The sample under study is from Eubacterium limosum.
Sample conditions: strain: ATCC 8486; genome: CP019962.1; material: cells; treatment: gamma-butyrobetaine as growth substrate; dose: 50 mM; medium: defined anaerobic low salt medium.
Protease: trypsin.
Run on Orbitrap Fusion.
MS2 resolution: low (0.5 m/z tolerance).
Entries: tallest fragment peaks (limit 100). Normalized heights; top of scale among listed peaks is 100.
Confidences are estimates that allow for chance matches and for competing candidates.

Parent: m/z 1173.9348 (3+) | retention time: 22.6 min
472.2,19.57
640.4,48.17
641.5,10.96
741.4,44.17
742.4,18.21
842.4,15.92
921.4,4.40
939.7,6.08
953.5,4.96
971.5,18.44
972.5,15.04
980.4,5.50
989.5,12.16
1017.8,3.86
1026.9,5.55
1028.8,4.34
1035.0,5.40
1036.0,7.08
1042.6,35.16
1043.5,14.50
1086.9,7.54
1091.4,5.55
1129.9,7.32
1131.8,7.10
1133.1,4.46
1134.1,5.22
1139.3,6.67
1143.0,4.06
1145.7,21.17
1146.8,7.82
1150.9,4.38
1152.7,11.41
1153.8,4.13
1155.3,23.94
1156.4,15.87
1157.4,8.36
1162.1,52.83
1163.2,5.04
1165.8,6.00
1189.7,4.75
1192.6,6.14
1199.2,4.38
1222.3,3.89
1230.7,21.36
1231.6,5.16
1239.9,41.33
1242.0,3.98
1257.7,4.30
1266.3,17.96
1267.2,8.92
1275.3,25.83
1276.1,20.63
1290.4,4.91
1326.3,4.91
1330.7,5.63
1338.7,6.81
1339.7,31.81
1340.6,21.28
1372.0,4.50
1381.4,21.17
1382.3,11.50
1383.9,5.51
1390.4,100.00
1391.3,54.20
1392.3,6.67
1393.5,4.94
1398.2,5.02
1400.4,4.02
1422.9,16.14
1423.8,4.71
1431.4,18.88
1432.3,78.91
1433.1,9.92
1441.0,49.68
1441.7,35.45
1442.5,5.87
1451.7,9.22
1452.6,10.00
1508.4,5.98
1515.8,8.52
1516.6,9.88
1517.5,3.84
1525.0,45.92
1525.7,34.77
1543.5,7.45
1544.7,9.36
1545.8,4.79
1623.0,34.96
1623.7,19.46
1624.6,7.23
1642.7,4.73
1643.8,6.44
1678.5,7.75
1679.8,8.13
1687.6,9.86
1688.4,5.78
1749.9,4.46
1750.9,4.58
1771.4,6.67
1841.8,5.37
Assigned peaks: 640.4 (y6) | 741.4 (y7) | 842.4 (y8) | 971.5 (y9) | 1042.6 (y10) | 1642.7 (y15) | 1841.8 (y18) | 921.4 (y18++) | 1035.0 (y21++) | 1338.7 (b13) | 1451.7 (b14) | 1749.9 (b18) | 989.5 (b21++) | 1239.9 (b25++) | 1275.3 (b26++) | 1339.7 (b27++) | 1390.4 (b28++) | 1441.0 (b29++) | 1623.0 (b33++) | 1687.6 (b34++) | 953.5 (y9-H2O) | 1525.7 (y14-H2O) | 1230.7 (b25-H2O++) | 1266.3 (b26-H2O++) | 1381.4 (b28-H2O++) | 472.2 (b5 or y4) | 1515.8 (b31-H2O++ or y30-H2O++) | 1525.0 (y30++ or b31++) | 641.5 (y6 M+1) | 742.4 (y7 M+1) | 1043.5 (y10 M+1) | 1452.6 (b14 M+1) | 1750.9 (b18 M+1)
Proposed peptides:
1. ETGAIVTAEEHSIIGGLAGAVC[+57.0215]EVLAETTPAPVEK, probability 99%
Calculated monoisotopic mass: 3518.7814 Da; Mass error: +0.3 ppm; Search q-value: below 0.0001; Residues the ladder does not order: E1-I13, G15-L17, G19-A20, C22-L25, P30-V33